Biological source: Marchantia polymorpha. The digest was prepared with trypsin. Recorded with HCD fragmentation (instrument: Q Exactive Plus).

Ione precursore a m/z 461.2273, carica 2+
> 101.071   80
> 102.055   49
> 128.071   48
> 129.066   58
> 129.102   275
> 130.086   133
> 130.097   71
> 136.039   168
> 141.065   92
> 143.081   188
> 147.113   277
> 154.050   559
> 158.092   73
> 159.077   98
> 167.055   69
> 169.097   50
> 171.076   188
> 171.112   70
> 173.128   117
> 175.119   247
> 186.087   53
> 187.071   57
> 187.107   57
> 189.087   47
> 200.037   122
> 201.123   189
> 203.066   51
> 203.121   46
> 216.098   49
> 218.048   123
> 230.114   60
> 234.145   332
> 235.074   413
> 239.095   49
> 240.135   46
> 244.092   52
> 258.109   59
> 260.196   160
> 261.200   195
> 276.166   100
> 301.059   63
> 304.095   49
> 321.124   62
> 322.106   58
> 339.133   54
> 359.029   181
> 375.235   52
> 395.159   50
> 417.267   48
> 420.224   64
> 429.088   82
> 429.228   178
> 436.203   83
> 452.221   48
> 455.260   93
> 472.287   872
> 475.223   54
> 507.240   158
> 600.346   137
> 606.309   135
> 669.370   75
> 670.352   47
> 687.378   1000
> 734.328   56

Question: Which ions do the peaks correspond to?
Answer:
- y1 +R, 175.119
- y3 +SI, 375.235
- y4 +P, 472.287
- y5 +Q, 600.346
- y6 +S, 687.378
- b2 +SM[Oxidation], 235.074
- b3 +S, 322.106
- y1-17, 158.092
- y4-17, 455.260
- y6-18, 669.370
- y6-17, 670.352
- b2-64, 171.076
- b3-64, 258.109
- b3-18, 304.095
- precursor-64^2+, 429.228
- precursor-18^2+, 452.221
- imm Q, 101.071

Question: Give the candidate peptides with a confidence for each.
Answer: SM[Oxidation]SQPSIR
Confidence: 0.99
Competing matches: none found

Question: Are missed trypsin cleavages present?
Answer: None.